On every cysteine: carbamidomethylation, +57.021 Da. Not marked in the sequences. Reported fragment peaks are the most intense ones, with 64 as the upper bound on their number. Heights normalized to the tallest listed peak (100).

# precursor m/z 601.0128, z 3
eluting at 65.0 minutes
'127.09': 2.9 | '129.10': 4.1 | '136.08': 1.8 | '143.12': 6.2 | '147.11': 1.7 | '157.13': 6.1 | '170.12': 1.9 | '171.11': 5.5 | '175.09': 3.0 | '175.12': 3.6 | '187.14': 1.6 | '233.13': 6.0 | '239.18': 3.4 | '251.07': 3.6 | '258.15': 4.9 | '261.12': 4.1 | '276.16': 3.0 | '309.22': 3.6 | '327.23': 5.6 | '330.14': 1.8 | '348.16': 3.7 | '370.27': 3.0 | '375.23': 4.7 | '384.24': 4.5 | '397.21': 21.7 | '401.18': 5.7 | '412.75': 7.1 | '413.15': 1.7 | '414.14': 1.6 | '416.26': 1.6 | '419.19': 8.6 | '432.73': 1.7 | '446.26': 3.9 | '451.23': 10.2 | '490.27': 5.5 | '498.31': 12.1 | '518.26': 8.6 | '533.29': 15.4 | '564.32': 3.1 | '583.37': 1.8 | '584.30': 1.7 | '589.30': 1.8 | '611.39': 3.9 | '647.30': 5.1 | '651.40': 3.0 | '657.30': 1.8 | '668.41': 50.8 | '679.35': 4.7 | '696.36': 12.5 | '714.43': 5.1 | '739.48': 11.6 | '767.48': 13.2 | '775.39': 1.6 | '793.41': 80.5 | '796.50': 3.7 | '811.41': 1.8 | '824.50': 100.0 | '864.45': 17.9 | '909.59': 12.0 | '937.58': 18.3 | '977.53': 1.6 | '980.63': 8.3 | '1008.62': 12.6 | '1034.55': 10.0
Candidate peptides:
#1 RLIDLGVGLAPYSAVEK, 0.99
Formula: C82H137N21O24; Monoisotopic mass: 1800.0145 Da; Precursor error: +1.1 ppm; Protein's organism: Homo sapiens; Observed mass: 1800.017 Da
Identified fragments:
- b8, 824.50
- y7, 793.41
- b6, 668.41
- y7 2+, 397.21
- b9, 937.58
- y8, 864.45
- y5, 533.29
- b7, 767.48
- b10, 1008.62
- y6, 696.36
- b4, 498.31
- a9, 909.59
- a7, 739.48
- y10, 1034.55
- PYSAV internal, 518.26
- APYS internal, 419.19
- a10, 980.63
- b8 2+, 412.75
- LG-CO internal, 143.12
- PY-CO internal, 233.13
- LG internal, 171.11
- PYSAVE internal, 647.30
- y2-H2O, 258.15
- y3, 375.23
- b7 2+, 384.24
- PY internal, 261.12
- y1-H2O, 129.10
- b5, 611.39
- y4, 446.26
- PYS internal, 348.16
- y2, 276.16
- b2-NH3 2+, 127.09
- imm. Y, 136.08
- PYS-H2O internal, 330.14
- y1, 147.11
- y8 2+, 432.73
- y9, 977.53
- y7-H2O, 775.39

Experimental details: The sample comes from Homo sapiens. Sample conditions: strain: U2OS; treatment: hydroxyurea; time: 24 h; extract: His10-SUMO-2 conjugate purification (denaturing). The proteins underwent trypsin digestion. These are HCD spectra.